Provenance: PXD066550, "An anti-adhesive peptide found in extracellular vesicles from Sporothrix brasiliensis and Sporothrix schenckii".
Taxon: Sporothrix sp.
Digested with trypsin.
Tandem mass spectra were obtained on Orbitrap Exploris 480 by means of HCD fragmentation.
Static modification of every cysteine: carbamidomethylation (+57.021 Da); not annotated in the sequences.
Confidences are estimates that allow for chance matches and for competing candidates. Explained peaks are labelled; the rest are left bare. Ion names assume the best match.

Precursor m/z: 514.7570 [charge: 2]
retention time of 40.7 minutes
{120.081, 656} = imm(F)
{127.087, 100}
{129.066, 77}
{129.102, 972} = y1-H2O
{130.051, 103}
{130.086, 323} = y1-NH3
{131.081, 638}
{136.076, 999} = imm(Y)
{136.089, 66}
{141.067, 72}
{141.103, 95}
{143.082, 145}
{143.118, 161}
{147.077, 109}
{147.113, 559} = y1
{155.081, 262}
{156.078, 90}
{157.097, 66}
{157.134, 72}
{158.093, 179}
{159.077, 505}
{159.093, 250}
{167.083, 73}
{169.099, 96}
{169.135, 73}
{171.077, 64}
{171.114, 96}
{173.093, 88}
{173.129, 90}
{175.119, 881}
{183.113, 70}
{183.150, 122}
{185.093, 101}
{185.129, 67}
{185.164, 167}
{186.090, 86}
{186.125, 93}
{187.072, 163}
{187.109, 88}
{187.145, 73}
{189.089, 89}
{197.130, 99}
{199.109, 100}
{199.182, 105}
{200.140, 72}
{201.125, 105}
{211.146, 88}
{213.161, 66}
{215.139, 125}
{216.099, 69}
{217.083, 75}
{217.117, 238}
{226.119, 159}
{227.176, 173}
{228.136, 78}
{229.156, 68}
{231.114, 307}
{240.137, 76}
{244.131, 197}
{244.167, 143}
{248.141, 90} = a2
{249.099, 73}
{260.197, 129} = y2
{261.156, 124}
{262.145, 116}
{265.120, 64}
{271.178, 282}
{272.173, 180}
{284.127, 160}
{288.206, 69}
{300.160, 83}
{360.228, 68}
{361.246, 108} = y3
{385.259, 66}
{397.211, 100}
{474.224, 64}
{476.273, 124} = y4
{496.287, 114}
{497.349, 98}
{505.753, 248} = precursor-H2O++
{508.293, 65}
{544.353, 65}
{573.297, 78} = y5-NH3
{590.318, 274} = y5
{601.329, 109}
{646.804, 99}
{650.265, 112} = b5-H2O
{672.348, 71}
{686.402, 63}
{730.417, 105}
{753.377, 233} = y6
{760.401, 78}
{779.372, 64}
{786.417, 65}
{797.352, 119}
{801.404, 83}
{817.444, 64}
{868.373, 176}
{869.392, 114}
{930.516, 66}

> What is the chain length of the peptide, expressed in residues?
8 residues long.

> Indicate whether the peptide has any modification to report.
No, nothing to report.

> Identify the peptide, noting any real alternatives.
- QFYNDTLK - 99%

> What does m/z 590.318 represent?
The ion at m/z 590.318 is y5, corresponding to the last 5 residues (NDTLK), charge 1+.